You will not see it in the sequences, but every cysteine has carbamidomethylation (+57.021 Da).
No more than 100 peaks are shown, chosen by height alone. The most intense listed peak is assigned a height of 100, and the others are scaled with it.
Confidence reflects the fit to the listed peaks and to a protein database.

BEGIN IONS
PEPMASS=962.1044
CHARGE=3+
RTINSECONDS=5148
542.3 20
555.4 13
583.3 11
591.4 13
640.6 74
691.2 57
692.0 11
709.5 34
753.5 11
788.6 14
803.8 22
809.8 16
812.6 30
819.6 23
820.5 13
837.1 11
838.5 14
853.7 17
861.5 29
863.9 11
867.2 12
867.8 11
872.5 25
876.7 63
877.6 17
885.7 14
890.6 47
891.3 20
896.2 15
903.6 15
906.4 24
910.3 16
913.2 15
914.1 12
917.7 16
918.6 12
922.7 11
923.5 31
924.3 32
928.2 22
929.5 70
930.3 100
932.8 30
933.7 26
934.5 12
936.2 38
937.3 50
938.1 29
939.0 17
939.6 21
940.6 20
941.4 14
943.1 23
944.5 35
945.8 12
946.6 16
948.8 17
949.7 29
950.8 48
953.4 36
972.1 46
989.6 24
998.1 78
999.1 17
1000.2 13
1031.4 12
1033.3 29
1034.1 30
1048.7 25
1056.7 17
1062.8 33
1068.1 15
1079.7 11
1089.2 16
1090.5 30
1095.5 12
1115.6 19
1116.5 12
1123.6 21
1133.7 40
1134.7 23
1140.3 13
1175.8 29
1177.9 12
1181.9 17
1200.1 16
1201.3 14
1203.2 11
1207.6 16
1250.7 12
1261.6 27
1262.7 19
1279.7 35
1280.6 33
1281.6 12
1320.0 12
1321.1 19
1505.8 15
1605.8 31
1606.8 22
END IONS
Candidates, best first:
#1 AELAM[Oxidation]SSLAGWQNETPSGSLES[Phospho]PAQAR [0.98]
Mods: oxidation on M5 and phosphorylation on S22 | Formula: C117H187N34O47PS | Precursor mass error: +5.8 ppm | Intensity explained: 35% | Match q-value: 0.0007 | Organism: Mus musculus
Marked peaks:
mz,ion
709.5,y6
838.5,y7
1095.5,y10
1279.7,y12
640.6,y12(2+)
691.2,y13(2+)
812.6,y15(2+)
876.7,y16(2+)
998.1,y18(2+)
1090.5,y20(2+)
1250.7,y23(2+)
819.6,b8
890.6,b9
1261.6,b12
1605.8,b15
924.3,b18(2+)
872.5,b9-18
591.4,a6 or y12-98(2+)
1133.7,b11 or y21(2+)
929.5,parent-98(3+)
820.5,b8+i
1262.7,b12+i
1280.6,y12+i
1606.8,b15+i

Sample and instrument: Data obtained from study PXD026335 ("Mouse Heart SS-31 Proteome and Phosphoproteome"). The sample comes from Mus musculus. Recorded for this sample: material: heart; extract: phosphopeptide enrichment (Fe-IMAC); method: LTQ Orbitrap Velos, CID ion trap MS/MS. Digestion: trypsin. Fragmentation | CID. MS2 resolution: low (0.5 m/z tolerance).